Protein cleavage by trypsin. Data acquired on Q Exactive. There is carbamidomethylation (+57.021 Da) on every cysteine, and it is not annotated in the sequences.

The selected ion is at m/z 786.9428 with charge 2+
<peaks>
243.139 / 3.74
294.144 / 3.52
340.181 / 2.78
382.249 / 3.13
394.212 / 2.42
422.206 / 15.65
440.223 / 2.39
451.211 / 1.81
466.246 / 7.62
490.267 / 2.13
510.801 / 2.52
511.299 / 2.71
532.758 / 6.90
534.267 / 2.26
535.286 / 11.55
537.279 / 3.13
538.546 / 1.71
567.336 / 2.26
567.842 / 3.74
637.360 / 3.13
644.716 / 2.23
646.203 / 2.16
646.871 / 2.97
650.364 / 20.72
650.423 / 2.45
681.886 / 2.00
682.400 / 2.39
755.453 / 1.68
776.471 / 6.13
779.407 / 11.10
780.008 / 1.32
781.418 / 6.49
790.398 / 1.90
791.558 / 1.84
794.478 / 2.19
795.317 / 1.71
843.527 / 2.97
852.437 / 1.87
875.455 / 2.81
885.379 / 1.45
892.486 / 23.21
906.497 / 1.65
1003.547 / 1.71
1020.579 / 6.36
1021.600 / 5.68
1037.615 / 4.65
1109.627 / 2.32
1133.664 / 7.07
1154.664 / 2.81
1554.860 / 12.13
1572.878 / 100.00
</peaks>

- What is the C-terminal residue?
  R = arginine.

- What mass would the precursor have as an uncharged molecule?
  A neutral mass of 1571.871 Da follows from (m/z − 1.00728) × 2.

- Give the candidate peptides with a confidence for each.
  [-17.0265]-QVAGTLKLELAQYR
Estimated probability: 99%
Close rivals: none found

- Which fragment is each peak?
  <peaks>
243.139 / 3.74 [?]
294.144 / 3.52 [?]
340.181 / 2.78 [?]
382.249 / 3.13 [?]
394.212 / 2.42 [?]
422.206 / 15.65 [b5-H2O]
440.223 / 2.39 [?]
451.211 / 1.81 [?]
466.246 / 7.62 [y3]
490.267 / 2.13 [?]
510.801 / 2.52 [y8^2+]
511.299 / 2.71 [y8^2+ iso1]
532.758 / 6.90 [?]
534.267 / 2.26 [?]
535.286 / 11.55 [b6-H2O]
537.279 / 3.13 [y4]
538.546 / 1.71 [?]
567.336 / 2.26 [y9^2+]
567.842 / 3.74 [?]
637.360 / 3.13 [y11-H2O^2+]
644.716 / 2.23 [?]
646.203 / 2.16 [?]
646.871 / 2.97 [?]
650.364 / 20.72 [y5]
650.423 / 2.45 [?]
681.886 / 2.00 [y12^2+]
682.400 / 2.39 [?]
755.453 / 1.68 [?]
776.471 / 6.13 [b8-H2O]
779.407 / 11.10 [y6]
780.008 / 1.32 [?]
781.418 / 6.49 [?]
790.398 / 1.90 [?]
791.558 / 1.84 [?]
794.478 / 2.19 [b8]
795.317 / 1.71 [?]
843.527 / 2.97 [?]
852.437 / 1.87 [?]
875.455 / 2.81 [y7-NH3]
885.379 / 1.45 [?]
892.486 / 23.21 [y7]
906.497 / 1.65 [b9-NH3]
1003.547 / 1.71 [y8-NH3]
1020.579 / 6.36 [y8]
1021.600 / 5.68 [?]
1037.615 / 4.65 [?]
1109.627 / 2.32 [?]
1133.664 / 7.07 [y9]
1154.664 / 2.81 [?]
1554.860 / 12.13 [?]
1572.878 / 100.00 [precursor]
</peaks>